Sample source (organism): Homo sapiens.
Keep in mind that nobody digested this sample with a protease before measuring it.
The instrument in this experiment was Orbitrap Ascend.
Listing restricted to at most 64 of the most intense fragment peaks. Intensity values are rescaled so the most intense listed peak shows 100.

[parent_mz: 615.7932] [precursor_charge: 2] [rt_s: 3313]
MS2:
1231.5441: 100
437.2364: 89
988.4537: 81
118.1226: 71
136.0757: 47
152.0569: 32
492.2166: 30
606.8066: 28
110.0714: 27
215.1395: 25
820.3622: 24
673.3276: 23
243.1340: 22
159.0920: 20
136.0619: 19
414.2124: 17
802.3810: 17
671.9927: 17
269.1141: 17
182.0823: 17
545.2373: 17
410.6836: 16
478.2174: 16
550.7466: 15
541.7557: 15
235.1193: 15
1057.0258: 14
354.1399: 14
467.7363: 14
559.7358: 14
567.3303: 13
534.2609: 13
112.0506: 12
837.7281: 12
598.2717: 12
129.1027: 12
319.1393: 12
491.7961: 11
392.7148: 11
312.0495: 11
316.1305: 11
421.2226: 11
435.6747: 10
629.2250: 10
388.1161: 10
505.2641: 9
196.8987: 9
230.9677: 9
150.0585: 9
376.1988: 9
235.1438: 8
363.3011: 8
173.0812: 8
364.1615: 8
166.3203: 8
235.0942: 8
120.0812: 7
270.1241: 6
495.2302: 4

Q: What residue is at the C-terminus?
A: Y, tyrosine.

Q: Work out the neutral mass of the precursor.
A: 1229.572 Da, obtained as 2 × (m/z − 1.00728).

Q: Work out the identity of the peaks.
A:
m/z 182.0823: y1 +Y
m/z 319.1393: y2 +H
m/z 545.2373: y4 +PE
m/z 673.3276: y5 +K
m/z 802.3810: y6 +E
m/z 988.4537: y7 +W
m/z 243.1340: b2 +IE
m/z 550.7466: y8-NH3^2
m/z 215.1395: a2
m/z 364.1615: int(PEH)
m/z 110.0714: immonium H
m/z 136.0757: immonium Y
m/z 159.0920: immonium W

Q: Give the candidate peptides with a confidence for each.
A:
1. IEWEKPEHY, confident, 99%

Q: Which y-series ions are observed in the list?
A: y1, y2, y4, y5, y6 and y7.

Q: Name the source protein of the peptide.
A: Flap endonuclease GEN homolog 1 (GEN1, Q17RS7), residues 416 to 424.

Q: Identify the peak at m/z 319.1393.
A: The ion y2 gives the peak at m/z 319.1393; it corresponds to the last 2 residues (HY), charge 1+.